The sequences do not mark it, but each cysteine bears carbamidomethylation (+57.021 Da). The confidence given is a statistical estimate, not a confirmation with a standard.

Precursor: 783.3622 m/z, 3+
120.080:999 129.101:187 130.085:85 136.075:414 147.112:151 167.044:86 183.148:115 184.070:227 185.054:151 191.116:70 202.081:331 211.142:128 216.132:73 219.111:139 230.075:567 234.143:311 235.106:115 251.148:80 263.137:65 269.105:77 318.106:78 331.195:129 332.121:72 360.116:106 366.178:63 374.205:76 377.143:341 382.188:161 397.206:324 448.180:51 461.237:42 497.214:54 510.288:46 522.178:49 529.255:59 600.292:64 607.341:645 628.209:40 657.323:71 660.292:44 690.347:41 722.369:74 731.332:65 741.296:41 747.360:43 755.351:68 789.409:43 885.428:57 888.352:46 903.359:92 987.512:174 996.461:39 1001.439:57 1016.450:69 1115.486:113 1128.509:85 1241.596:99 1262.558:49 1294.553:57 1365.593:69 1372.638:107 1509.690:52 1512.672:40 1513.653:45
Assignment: NDFAFMLHMIDQYDPLYSK
Posterior probability: 0.99
Runners-up: none
Modifications: none; Formula: C108H154N24O31S2; Precursor error: -0.2 ppm; Neutral mass: 2347.065 Da; Order not shown by the fragments: N1-D2, F5-L7, D11-Q12
Fragment ions:
120.080 999 F immonium
129.101 187 y1-H2O
130.085 85 y1-NH3
136.075 414 Y immonium
147.112 151 y1
167.044 86 unassigned
183.148 115 internal PL-CO
184.070 227 unassigned
185.054 151 unassigned
191.116 70 internal FA-CO
202.081 331 a2
211.142 128 internal PL
216.132 73 y2-H2O
219.111 139 internal FA
230.075 567 b2
234.143 311 y2
235.106 115 unassigned
251.148 80 internal LH
263.137 65 unassigned
269.105 77 internal HM
318.106 78 unassigned
331.195 129 unassigned
332.121 72 unassigned
360.116 106 b3-NH3
366.178 63 internal FAF
374.205 76 internal PLY
377.143 341 b3
382.188 161 internal MLH
397.206 324 y3
448.180 51 b4
461.237 42 internal PLYS
497.214 54 internal FAFM
510.288 46 y4
522.178 49 internal DQYD
529.255 59 internal FMLH
600.292 64 unassigned
607.341 645 y5
628.209 40 unassigned
657.323 71 unassigned
660.292 44 unassigned
690.347 41 unassigned
722.369 74 y6
731.332 65 unassigned
741.296 41 unassigned
747.360 43 unassigned
755.351 68 y12²⁺
789.409 43 unassigned
885.428 57 y7
888.352 46 unassigned
903.359 92 unassigned
987.512 174 unassigned
996.461 39 y8-NH3
1001.439 57 unassigned
1016.450 69 unassigned
1115.486 113 unassigned
1128.509 85 y9
1241.596 99 y10
1262.558 49 unassigned
1294.553 57 unassigned
1365.593 69 unassigned
1372.638 107 y11
1509.690 52 y12
1512.672 40 unassigned
1513.653 45 unassigned

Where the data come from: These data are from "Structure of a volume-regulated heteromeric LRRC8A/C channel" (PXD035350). The study's record names Homo sapiens and Mus musculus. Digest: trypsin. Source instrument: Orbitrap Exploris 480.